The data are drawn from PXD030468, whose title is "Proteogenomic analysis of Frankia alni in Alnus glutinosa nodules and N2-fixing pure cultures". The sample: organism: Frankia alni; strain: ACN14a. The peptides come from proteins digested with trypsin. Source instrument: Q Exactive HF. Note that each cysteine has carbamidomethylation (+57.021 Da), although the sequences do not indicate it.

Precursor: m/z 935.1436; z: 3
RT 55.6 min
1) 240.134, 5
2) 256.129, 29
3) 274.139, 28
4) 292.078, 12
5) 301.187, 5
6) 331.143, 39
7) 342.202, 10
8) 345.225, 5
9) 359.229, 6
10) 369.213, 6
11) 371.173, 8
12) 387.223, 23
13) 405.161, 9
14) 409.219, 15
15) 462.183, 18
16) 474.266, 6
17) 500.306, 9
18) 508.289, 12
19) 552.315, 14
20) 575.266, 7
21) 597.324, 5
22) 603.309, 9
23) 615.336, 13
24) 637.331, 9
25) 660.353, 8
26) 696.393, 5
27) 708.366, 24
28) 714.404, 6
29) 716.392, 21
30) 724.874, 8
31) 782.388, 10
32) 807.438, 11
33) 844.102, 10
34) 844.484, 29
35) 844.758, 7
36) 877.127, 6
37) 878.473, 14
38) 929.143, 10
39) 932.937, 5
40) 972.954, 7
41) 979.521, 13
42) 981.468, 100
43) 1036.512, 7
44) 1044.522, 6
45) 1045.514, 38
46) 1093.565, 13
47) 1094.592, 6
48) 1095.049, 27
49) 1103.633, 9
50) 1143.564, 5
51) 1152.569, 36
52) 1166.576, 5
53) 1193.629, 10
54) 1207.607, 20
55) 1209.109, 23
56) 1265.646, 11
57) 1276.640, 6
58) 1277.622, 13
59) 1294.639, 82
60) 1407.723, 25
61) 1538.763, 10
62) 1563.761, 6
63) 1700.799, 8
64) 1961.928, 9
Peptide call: SSVLLDVKPWDDETDMKKLEEAVR (0.50) or SSVILDVKPWDDETDMKKLEEAVR (0.50)
The sequence fits with Ile and with Leu.
Precursor neutral mass: 2802.409 Da
Labelled peaks, assuming the first:
- 256.129: b3-H2O
- 274.139: b3
- 342.202: internal LLD
- 345.225: y3
- 359.229: a4
- 369.213: b4-H2O
- 387.223: b4
- 474.266: y4
- 500.306: b5
- 552.315: y9^2
- 597.324: b6-H2O
- 603.309: y5
- 615.336: b6
- 660.353: y11^2
- 696.393: b7-H2O
- 714.404: b7
- 716.392: y6
- 724.874: y12^2
- 782.388: y13^2
- 844.102: y21^3
- 844.484: y7
- 877.127: y22^3
- 929.143: precursor-H2O^3
- 932.937: y15^2
- 972.954: y16-NH3^2
- 981.468: y16^2
- 1036.512: y17-H2O^2
- 1044.522: b18^2
- 1045.514: y17^2
- 1095.049: y18^2
- 1103.633: y9
- 1143.564: y19-H2O^2
- 1152.569: y19^2
- 1209.109: y20^2
- 1563.761: y13
- 1700.799: b15
- 1961.928: y16
Further peaks fit a co-eluting peptide: AVCMISNNTAVAEVFSR (2+), giving b3 331.143, y3 409.219, b4 462.183, y4 508.289, b5 575.266, y5 637.331, y6 708.366, y7 807.438, y8 878.473, y9 979.521, y10 1093.565, y11 1207.607, y12 1294.639, y13 1407.723, y14 1538.763